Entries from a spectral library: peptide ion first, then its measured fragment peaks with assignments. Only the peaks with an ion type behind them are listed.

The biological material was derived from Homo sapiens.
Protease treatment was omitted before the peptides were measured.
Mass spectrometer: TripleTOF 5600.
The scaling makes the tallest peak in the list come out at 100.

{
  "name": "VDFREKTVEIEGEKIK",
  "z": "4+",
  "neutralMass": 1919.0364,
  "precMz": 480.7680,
  "masses": [1705.952,1104.591,574.359,703.397,1217.689,775.404,1820.966,609.334,927.533,129.104,816.507,215.107,607.677,685.401,945.516,388.289,1402.774],
  "heights": [100,83,68,62,58,51,48,46,42,39,36,33,32,25,23,21,20],
  "assignment": ["y14","b9","y5","y6","b10","b6","y15","b10++","y8-H2O","y1-H2O","y7","b2","y15+++","y6-H2O","y8","y3","y12"]
}
Conf.: 0.99

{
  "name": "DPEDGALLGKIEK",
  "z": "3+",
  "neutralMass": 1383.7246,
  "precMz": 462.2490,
  "masses": [1269.688,1172.641,185.092,1043.579,129.100,928.567,577.822,574.358,213.081,244.088,687.439,698.309,585.212,522.303,428.253,635.358,276.157,371.230,389.232,782.483,800.505,242.146],
  "heights": [100,94,83,78,53,53,47,47,39,35,35,34,34,33,33,28,27,25,22,22,21,20],
  "assignment": ["y12","y11","a2","y10","y1-H2O","y9","y11-H2O++","y5","b2","internal-DGA","y6","b7","b6","y10++","internal-GKIE","y12++","y2","y3-H2O","y3","y7-H2O","y7","internal-GAL"]
}
Conf.: 0.99